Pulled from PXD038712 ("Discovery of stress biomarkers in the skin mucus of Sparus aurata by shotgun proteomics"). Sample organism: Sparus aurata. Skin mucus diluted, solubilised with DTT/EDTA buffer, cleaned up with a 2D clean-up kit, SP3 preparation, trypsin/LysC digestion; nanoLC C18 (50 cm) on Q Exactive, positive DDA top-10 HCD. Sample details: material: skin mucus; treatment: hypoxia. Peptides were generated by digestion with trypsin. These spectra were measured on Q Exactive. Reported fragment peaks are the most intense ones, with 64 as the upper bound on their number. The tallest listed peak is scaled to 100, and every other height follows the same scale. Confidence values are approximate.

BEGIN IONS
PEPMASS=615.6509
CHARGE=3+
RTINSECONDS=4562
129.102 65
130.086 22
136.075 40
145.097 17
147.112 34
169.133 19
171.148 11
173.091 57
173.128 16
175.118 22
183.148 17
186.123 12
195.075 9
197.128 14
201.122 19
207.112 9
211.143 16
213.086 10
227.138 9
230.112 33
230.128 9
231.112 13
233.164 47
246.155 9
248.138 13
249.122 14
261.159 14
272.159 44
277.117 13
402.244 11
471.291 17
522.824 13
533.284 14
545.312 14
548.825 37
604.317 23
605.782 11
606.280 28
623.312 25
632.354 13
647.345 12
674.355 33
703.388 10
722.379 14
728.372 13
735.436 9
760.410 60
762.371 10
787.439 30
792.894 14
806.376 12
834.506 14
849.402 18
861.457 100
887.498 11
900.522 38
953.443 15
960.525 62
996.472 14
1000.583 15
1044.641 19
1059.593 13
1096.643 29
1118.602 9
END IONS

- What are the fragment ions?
  147.11 y1; 545.31 y4; 674.36 y5; 787.44 y6; 900.52 y7; 1096.64 y9; 548.83 y9²⁺; 728.37 y12²⁺; 792.89 y13²⁺; 261.16 b2; 129.10 y1-H2O; 130.09 y1-NH3; 233.16 a2

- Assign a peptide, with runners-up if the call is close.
  IFEEDDPVLIENRQK (0.99)
Probable co-eluting peptide: TAVVTGAVMGIGR [z=2] - 173.09 b2; 175.12 y1; 272.16 b3; 402.24 y4; 533.28 y5; 632.35 y6; 703.39 y7; 760.41 y8; 861.46 y9; 960.53 y10; 1059.59 y11